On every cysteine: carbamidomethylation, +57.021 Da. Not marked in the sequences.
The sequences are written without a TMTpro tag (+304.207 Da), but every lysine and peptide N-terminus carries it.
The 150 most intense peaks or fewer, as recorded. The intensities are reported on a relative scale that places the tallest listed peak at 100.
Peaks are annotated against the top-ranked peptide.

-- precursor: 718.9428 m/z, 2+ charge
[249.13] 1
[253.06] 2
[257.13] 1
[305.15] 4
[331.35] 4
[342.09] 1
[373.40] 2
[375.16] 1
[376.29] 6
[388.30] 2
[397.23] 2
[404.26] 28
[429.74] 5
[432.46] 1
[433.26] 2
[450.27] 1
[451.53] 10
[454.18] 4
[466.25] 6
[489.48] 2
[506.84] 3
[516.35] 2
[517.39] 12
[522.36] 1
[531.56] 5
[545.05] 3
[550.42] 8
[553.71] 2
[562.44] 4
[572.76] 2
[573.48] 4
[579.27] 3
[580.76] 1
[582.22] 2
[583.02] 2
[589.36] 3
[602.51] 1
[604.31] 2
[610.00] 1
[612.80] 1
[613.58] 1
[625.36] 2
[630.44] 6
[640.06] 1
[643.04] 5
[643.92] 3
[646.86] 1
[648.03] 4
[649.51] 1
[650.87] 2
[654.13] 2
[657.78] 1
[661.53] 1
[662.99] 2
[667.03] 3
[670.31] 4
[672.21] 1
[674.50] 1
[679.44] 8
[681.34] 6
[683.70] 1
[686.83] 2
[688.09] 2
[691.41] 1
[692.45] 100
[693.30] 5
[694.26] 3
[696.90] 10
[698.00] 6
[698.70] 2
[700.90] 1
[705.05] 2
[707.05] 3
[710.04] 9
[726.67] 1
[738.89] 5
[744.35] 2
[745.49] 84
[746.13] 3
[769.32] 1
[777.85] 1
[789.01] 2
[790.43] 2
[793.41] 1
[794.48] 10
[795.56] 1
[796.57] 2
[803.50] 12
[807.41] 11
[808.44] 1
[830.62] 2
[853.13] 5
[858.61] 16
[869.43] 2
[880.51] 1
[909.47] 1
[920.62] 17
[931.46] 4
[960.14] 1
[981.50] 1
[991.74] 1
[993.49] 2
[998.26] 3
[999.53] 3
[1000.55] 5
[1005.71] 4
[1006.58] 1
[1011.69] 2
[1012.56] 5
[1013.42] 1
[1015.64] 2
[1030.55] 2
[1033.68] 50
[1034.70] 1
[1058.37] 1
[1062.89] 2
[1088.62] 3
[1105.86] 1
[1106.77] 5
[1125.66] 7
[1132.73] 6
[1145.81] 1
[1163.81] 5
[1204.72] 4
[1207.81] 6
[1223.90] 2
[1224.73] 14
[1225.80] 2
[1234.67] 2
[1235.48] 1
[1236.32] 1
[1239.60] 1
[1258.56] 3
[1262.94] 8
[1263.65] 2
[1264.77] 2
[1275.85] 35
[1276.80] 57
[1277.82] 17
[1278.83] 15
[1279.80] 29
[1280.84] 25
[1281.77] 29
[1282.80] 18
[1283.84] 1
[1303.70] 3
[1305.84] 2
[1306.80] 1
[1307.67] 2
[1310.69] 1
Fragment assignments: 331.35: y3 | 579.27: y5 | 692.45: y6 | 807.41: y7 | 920.62: y8 | 1033.68: y9 | 517.39: b2 | 630.44: b3 | 745.49: b4 | 858.61: b5 | 1005.71: b6 | 1106.77: b7 | 1163.81: b8 | 1262.94: b9 | 1088.62: b7-H2O | 376.29: a1 | 404.26: b1 or y7(2+) | 710.04: precursor-H2O(2+) | 693.30: y6 M+1 | 808.44: y7 M+1 | 1006.58: b6 M+1 | 1034.70: y9 M+1
Best candidate: VLLDIFTGVR (prob. 99%)
Elemental formula: C61[13C]7H114N14[15N]2O17; Precursor error: -0.9 ppm; Share of listed intensity explained: 40%; Cleavages seen: 9 of 9; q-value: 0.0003; Protein: DNA ligase 3 (LIG3, P49916); Location: 933-942; Organism: Homo sapiens; Order not fixed by the main ion series: none

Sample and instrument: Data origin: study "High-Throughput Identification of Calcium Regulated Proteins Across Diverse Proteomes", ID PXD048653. The sample was obtained from Homo sapiens. Recorded for this sample: strain: HEK293T; material: cell lysate, soluble fraction after heating; treatment: thermal gradient 42-62 °C (PISA); fraction: 2. Digest: trypsin. Instrument: Orbitrap Eclipse; fragmentation: CID. Expect fragment mass errors of up to 0.5 m/z.